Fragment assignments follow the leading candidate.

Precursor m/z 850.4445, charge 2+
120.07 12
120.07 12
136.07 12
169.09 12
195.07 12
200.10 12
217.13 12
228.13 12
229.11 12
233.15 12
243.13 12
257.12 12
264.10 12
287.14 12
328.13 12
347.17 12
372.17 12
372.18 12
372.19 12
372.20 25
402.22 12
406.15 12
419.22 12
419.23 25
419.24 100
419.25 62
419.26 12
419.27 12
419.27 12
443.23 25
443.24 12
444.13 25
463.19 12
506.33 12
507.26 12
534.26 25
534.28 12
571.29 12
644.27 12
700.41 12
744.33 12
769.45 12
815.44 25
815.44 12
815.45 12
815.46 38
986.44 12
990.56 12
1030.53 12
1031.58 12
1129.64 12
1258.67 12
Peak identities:
* 419.24 = y3+ +PFR
* 534.26 = y4+ +D
* 815.44 = y7+ +PAI
* 1030.53 = y9+ +TN
* 372.19 = b3+ +[Gln->pyro-Glu]-QLF
* 443.23 = b4+ +A
* 571.29 = b5+ +Q
* 402.22 = y3-NH3+
* 507.26 = y9-NH3++
Top hit: [Gln->pyro-Glu]-QLFAQVTNPAIDPFR
Chance of being right: 0.99
Could also be: nothing close
Mods: cyclisation to pyroglutamate on the N-terminus; Calculated monoisotopic mass: 1698.8730 Da; Precursor mass error: +0.9 ppm; Matched intensity: 25%; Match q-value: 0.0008; Observed mass: 1698.874 Da; Stretches of unproven order: Q1-F3, T7-N8, P9-I11, P13-R15

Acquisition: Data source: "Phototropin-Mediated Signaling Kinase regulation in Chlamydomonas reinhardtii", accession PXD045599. The sample was obtained from Chlamydomonas reinhardtii. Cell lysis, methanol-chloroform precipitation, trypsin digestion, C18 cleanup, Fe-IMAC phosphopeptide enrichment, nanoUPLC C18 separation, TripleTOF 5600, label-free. The digesting enzyme was trypsin. Mass spectrometer used: TripleTOF 5600.